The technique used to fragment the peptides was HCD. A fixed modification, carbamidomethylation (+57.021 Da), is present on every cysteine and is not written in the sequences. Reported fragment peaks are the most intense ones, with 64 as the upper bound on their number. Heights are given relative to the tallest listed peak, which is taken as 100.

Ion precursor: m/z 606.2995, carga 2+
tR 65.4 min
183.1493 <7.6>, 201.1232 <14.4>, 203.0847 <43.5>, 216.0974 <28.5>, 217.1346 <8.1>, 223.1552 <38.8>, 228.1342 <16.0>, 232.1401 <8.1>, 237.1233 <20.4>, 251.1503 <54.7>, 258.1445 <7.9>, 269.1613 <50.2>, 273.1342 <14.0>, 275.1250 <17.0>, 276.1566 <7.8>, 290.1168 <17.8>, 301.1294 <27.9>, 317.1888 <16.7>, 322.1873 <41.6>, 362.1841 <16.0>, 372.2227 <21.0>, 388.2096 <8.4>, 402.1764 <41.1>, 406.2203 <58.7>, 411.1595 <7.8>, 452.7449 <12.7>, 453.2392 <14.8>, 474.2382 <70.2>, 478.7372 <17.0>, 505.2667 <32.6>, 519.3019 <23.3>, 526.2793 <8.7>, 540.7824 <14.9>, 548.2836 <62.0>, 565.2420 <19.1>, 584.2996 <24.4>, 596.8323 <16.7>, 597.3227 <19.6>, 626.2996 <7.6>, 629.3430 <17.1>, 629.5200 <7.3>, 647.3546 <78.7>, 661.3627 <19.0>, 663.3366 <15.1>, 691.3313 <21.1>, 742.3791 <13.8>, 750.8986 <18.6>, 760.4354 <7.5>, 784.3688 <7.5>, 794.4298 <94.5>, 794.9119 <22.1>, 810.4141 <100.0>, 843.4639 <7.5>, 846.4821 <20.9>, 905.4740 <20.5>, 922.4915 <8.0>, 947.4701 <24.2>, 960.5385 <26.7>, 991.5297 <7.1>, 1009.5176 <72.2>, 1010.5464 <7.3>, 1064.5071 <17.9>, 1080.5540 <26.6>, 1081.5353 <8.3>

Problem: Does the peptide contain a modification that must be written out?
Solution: No, none.

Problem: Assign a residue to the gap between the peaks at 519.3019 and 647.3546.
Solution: Here the gap is 128.0527, a match for glutamine (Q) with its residue mass of 128.0586.

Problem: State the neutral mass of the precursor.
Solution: Mass (neutral) 1210.584 Da, computed as (m/z − 1.00728) × 2.

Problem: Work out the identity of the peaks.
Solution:
269.1613	y2
406.2203	y3
519.3019	y4
647.3546	y5
794.4298	y6
922.4915	y7
1009.5176	y8
505.2667	y8²⁺
1080.5540	y9
540.7824	y9²⁺
203.0847	b2
290.1168	b3
565.2420	b5
251.1503	y2-H2O
388.2096	y3-H2O
905.4740	y7-NH3
453.2392	y7-NH3²⁺
526.2793	internal FQIH

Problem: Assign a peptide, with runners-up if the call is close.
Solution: MASQFQIHHL
Estimated confidence: strong

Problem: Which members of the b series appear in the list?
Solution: b2, b3 and b5.